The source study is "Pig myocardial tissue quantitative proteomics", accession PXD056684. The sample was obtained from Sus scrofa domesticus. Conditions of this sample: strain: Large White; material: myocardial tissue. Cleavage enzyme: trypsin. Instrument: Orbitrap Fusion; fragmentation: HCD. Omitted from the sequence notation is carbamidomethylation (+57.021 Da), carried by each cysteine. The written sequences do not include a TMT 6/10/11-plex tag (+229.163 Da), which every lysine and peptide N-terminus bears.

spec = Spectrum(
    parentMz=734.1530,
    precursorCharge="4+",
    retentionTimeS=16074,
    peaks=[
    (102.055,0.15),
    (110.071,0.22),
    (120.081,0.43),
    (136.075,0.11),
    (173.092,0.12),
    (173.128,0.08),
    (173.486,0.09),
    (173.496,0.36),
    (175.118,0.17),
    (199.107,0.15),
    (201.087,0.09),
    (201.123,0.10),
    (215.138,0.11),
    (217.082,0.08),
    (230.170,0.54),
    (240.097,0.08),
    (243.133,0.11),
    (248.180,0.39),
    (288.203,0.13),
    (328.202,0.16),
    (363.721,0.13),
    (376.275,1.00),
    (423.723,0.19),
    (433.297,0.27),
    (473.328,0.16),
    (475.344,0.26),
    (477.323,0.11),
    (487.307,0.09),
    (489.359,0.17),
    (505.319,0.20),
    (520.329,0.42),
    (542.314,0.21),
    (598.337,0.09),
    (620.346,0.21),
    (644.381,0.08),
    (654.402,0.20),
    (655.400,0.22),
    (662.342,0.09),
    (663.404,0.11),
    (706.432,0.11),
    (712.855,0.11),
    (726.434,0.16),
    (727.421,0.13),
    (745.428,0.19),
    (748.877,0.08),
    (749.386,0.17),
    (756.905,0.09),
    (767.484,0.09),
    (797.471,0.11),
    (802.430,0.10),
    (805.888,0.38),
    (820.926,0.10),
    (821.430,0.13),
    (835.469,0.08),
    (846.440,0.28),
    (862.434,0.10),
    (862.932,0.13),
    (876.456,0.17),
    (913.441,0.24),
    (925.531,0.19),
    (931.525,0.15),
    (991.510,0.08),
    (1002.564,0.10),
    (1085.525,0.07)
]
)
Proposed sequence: SPQLAAQPSTYLAVAEELESVSGK
Confidence: 90%
Modified residues: only the fixed ones
Backbone bonds with an ion: 10 of 23
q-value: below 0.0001
What each peak is: 376.275 y1, 230.170 intact tag, 520.329 y3, 433.297 y2, 655.400 b4, 542.314 b3, 925.531 b7, 726.434 b5, 102.055 immonium E, 931.525 y7-NH3, 706.432 y5, 797.471 b6, 136.075 immonium Y, 835.469 y6